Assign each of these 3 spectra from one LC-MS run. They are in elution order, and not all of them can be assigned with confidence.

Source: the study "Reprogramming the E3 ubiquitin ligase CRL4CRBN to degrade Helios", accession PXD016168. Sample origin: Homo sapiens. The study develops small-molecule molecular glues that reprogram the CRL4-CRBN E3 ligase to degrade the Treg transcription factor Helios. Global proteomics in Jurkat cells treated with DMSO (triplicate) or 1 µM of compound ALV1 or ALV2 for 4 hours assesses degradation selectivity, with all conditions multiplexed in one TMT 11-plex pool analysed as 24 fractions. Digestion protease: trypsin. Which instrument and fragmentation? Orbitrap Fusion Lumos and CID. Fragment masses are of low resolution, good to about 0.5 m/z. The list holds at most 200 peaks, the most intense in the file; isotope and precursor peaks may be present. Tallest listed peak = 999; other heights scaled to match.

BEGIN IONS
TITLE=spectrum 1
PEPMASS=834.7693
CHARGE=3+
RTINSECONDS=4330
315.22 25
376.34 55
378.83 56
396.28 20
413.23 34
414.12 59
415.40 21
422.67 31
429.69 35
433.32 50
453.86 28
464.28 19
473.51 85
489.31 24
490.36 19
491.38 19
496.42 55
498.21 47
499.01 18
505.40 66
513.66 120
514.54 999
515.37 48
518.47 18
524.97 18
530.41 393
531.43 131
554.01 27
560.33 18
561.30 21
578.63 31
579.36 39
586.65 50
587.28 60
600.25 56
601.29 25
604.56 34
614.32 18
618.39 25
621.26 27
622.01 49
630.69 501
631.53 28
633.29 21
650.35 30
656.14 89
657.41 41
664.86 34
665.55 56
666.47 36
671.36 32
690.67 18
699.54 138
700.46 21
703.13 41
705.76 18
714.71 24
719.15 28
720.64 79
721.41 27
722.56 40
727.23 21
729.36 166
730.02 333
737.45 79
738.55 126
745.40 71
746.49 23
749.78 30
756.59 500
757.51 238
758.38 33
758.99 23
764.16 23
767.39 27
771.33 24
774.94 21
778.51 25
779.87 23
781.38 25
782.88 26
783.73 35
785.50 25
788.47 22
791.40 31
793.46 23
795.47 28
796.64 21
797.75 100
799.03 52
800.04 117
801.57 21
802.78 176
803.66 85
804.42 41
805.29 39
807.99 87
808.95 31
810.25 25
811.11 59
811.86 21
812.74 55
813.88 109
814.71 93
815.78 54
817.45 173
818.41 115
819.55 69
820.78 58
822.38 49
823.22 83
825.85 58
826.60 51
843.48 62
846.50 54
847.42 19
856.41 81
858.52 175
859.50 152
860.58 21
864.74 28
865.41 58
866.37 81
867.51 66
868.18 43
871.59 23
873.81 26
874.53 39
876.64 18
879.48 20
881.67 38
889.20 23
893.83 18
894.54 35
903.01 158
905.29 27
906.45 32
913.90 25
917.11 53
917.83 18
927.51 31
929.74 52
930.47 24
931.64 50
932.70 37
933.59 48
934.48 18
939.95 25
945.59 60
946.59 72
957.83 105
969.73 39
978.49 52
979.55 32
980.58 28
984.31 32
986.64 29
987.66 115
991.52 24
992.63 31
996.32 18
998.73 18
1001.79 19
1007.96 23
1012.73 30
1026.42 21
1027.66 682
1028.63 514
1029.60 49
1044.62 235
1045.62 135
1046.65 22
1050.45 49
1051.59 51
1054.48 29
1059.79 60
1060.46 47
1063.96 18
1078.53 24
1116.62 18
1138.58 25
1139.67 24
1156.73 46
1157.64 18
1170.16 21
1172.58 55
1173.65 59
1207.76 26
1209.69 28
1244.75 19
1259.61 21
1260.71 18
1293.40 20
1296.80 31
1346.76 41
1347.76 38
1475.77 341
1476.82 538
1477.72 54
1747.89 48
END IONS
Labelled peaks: 376.34 is y1, 433.32 is y2, 530.41 is y3, 756.59 is y5, 843.48 is y6, 930.47 is y7, 1027.66 is y8, 514.54 is y8^2, 1156.73 is y9, 730.02 is y12^2, 823.22 is y14^2, 489.31 is b2, 560.33 is b3, 745.40 is b5, 858.52 is b6, 945.59 is b7, 473.51 is b7^2, 1044.62 is b8, 1172.58 is b9, 1259.61 is b10, 630.69 is b10^2, 1346.76 is b11, 1475.77 is b12, 813.88 is y14-H2O^2, 927.51 is b7-H2O, 738.55 is b12^2 or y5-H2O, 531.43 is y3 iso1, 746.49 is b5 iso1, 757.51 is y5 iso1, 1028.63 is y8 iso1, 1045.62 is b8 iso1, 1157.64 is y9 iso1, 1260.71 is b10 iso1, 1347.76 is b11 iso1
Peptide call: (+229.16)-MQAGQISVQSSEPSSPEPGK(+229.16) (prob. 99%)
Precursor mass error: +0.9 ppm
Bond coverage: 16 of 19
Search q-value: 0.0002
Order not fixed by the main ion series: M1-Q2, G4-Q5, P16-E17

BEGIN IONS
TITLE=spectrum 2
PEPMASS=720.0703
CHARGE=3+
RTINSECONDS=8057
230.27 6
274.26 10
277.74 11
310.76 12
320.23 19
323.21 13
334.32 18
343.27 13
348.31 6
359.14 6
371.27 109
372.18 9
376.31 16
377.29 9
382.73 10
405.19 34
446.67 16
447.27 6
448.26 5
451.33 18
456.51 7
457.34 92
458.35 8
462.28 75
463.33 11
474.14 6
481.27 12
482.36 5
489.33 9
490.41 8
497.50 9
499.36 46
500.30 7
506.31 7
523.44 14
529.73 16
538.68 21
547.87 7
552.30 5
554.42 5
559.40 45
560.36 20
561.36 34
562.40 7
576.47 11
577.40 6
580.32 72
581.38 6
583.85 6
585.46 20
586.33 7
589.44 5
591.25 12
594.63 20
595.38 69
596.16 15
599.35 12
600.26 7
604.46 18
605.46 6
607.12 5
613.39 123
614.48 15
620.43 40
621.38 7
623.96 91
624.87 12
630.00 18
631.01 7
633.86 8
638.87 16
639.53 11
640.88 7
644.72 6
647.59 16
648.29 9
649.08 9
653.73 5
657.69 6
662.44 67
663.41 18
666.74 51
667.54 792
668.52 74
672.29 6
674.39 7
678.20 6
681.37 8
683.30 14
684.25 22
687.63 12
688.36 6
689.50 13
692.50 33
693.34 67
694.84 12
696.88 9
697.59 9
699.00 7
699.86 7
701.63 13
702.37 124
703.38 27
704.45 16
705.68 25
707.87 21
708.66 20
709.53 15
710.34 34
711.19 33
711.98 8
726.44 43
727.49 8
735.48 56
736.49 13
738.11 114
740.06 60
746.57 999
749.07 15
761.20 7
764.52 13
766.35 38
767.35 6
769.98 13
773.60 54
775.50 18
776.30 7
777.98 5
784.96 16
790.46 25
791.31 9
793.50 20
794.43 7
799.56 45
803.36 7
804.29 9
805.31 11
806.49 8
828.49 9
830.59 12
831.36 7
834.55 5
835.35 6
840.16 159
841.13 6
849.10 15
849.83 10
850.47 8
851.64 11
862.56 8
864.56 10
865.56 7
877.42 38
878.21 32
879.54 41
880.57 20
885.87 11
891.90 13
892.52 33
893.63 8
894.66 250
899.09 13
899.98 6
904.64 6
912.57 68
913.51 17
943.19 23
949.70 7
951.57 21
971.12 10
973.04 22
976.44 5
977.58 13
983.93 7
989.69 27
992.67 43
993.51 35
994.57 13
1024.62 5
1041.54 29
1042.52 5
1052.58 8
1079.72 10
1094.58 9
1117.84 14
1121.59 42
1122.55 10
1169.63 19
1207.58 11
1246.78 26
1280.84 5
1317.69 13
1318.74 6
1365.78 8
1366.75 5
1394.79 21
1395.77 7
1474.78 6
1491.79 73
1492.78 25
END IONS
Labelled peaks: 371.27 is y3, 499.36 is y4, 613.39 is y5, 726.44 is y6, 912.57 is y7, 1041.54 is y8, 585.46 is y9^2, 1394.79 is y11, 1491.79 is y12, 746.57 is y12^2, 457.34 is b2, 667.54 is b4, 989.69 is b7, 559.40 is b8^2, 1246.78 is b9, 623.96 is b9^2, 773.60 is b11^2, 894.66 is b13^2, 943.19 is b14^2, 992.67 is b15^2, 595.38 is y5-H2O, 738.11 is y12-NH3^2, 372.18 is y3 iso1, 458.35 is b2 iso1, 500.30 is y4 iso1, 614.48 is y5 iso1, 668.52 is b4 iso1, 727.49 is y6 iso1, 913.51 is y7 iso1, 1042.52 is y8 iso1, 1395.77 is y11 iso1, 1492.78 is y12 iso1
Peptide call: (+229.16)-INPLPPQQEWINQPVR (prob. 99%)
Precursor mass error: -0.3 ppm
Bond coverage: 12 of 15
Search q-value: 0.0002
Order not fixed by the main ion series: I1-N2, P3-L4, P6-Q7

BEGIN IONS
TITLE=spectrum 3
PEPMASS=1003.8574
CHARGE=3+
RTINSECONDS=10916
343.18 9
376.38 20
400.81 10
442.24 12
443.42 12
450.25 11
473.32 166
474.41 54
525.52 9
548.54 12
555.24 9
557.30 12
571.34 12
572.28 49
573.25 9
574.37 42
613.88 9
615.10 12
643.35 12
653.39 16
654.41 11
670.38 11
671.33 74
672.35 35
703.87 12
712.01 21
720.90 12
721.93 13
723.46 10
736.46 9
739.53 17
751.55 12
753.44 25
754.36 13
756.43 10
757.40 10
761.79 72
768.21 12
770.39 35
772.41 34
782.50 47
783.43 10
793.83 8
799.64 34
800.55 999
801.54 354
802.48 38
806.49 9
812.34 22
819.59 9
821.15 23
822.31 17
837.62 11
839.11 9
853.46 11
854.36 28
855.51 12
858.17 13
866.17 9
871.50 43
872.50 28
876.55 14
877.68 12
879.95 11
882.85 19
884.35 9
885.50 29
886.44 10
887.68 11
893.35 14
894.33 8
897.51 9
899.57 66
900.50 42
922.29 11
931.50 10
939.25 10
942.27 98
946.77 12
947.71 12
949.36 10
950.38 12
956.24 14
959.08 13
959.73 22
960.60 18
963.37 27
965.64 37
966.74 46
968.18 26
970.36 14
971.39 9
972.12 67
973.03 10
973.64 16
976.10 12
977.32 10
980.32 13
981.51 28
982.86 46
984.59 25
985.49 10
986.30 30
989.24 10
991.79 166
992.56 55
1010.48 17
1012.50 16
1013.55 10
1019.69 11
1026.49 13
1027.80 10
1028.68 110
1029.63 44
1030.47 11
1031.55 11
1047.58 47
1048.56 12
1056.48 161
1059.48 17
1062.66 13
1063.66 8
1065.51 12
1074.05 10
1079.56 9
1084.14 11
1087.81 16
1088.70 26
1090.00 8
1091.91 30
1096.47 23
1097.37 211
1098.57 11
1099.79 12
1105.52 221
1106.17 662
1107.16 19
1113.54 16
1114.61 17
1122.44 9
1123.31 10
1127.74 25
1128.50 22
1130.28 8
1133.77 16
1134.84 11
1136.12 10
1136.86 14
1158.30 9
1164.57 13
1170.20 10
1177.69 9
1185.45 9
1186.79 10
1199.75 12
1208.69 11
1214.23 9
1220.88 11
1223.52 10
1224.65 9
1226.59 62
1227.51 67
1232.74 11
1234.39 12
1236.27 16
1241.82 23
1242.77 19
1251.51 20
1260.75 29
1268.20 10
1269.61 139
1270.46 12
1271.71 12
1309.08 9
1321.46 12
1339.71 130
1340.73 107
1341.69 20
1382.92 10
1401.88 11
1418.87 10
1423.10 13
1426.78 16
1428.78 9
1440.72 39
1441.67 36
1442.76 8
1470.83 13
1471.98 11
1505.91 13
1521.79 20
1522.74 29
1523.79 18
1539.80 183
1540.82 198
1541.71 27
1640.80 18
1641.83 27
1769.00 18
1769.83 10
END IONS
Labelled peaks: 376.38 is y1, 473.32 is y2, 574.37 is y3, 800.55 is y5, 899.57 is y6, 1028.68 is y7, 1127.74 is y8, 1241.82 is y9, 753.44 is b5, 1226.59 is b9, 1339.71 is b10, 1440.72 is b11, 1539.80 is b12, 770.39 is b12^2, 821.15 is b13^2, 942.27 is b15^2, 991.79 is b16^2, 1056.48 is b17^2, 1105.52 is b18^2, 1269.61 is b21^2, 782.50 is y5-H2O, 712.01 is b11-H2O^2, 1521.79 is b12-H2O, 1522.74 is b12-NH3, 474.41 is y2 iso1, 754.36 is b5 iso1, 783.43 is y5-H2O iso1, 801.54 is y5 iso1, 900.50 is y6 iso1, 1029.63 is y7 iso1, 1242.77 is y9 iso1, 1340.73 is b10 iso1, 1441.67 is b11 iso1, 1523.79 is b12-NH3 iso1, 1540.82 is b12 iso1
Peptide call: (+229.16)-DSSSM(+15.99)MQTLLTVTQNVEVPETPK(+229.16) (prob. 75%) or (+229.16)-DSSSMM(+15.99)QTLLTVTQNVEVPETPK(+229.16) (prob. 25%)
The doubt is over which residue is modified.